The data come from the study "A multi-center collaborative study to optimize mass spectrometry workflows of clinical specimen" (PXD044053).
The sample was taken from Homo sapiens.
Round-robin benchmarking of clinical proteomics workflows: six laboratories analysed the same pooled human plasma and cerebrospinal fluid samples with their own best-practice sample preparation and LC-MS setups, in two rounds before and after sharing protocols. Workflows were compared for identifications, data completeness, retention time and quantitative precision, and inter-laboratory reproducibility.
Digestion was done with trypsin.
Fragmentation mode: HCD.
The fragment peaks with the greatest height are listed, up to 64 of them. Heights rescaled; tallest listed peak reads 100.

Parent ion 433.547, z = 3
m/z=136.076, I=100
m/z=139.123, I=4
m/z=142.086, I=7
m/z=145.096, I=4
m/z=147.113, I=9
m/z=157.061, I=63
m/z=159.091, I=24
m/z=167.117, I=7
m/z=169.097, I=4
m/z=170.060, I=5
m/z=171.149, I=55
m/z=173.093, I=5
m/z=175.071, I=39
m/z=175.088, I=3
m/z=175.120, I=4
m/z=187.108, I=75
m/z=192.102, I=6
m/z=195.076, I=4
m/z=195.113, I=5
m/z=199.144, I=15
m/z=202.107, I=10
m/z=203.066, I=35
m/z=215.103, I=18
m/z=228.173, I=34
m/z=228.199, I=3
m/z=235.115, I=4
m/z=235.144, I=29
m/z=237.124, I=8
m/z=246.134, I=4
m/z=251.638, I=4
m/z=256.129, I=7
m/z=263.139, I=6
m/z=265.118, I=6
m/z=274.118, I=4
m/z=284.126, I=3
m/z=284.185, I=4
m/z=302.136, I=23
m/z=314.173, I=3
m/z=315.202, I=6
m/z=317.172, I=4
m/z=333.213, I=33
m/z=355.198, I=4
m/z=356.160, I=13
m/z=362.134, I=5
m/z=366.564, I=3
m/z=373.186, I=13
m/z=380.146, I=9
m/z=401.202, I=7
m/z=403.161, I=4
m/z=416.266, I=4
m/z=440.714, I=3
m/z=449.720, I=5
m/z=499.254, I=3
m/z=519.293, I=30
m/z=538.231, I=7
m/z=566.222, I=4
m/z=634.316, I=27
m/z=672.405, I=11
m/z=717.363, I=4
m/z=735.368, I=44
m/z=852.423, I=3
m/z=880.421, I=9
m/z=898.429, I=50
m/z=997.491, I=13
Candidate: SDVVYTDWK(+58.01)K (0.70)
Neutral mass: 1297.619 Da
Peak annotations: 147.113 -> y1 | 333.213 -> y2 | 519.293 -> y3 | 634.316 -> y4 | 735.368 -> y5 | 898.429 -> y6 | 449.720 -> y6(2+) | 997.491 -> y7 | 499.254 -> y7(2+) | 203.066 -> b2 | 302.136 -> b3 | 401.202 -> b4 | 315.202 -> y2-18 | 251.638 -> y3-17(2+) | 717.363 -> y5-18 | 880.421 -> y6-18 | 440.714 -> y6-18(2+) | 284.126 -> b3-18 | 175.071 -> a2 | 171.149 -> int(VV-28) | 187.108 -> int(DV-28) | 199.144 -> int(VV) | 215.103 -> int(DV) | 235.144 -> int(VY-28) | 237.124 -> int(YT-28) | 263.139 -> int(VY) | 265.118 -> int(YT) | 314.173 -> int(DVV) | 362.134 -> int(YTD-18) | 373.186 -> int(WK(+58.01)) | 380.146 -> int(YTD) | 403.161 -> int(TDW) | 566.222 -> int(YTDW) | 136.076 -> immonium Y | 159.091 -> immonium W